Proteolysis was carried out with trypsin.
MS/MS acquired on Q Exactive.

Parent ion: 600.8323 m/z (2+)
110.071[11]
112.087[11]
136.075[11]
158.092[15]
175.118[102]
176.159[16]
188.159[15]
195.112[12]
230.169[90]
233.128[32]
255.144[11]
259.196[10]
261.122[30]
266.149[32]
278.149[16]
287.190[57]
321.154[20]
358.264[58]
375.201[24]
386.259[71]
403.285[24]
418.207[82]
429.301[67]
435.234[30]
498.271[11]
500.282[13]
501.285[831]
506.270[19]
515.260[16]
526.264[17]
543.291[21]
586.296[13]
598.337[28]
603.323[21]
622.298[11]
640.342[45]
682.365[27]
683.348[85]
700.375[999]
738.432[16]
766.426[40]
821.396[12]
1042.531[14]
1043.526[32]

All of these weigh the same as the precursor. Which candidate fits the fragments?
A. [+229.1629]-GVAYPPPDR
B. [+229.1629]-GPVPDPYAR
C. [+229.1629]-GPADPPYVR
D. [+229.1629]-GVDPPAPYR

D = [+229.1629]-GVDPPAPYR. Matched b and y ions stand at 3 for A, 3 for B, 2 for C and 10 for D.

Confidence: near certain
Annotation:
* 175.118 = y1
* 435.234 = y3
* 506.270 = y4
* 603.323 = y5
* 700.375 = y6
* 287.190 = b1
* 386.259 = b2
* 501.285 = b3
* 598.337 = b4
* 766.426 = b6
* 158.092 = y1-17
* 321.154 = y2-17
* 418.207 = y3-17
* 586.296 = y5-17
* 683.348 = y6-17
* 259.196 = a1
* 358.264 = a2
* 738.432 = a6
* 195.112 = int. PP
* 233.128 = int. PY-28
* 261.122 = int. PY
* 266.149 = int. PPA
* 526.264 = int. PPAPY
* 112.087 = imm(R-17)
* 136.075 = imm(Y)
* 230.169 = intact tag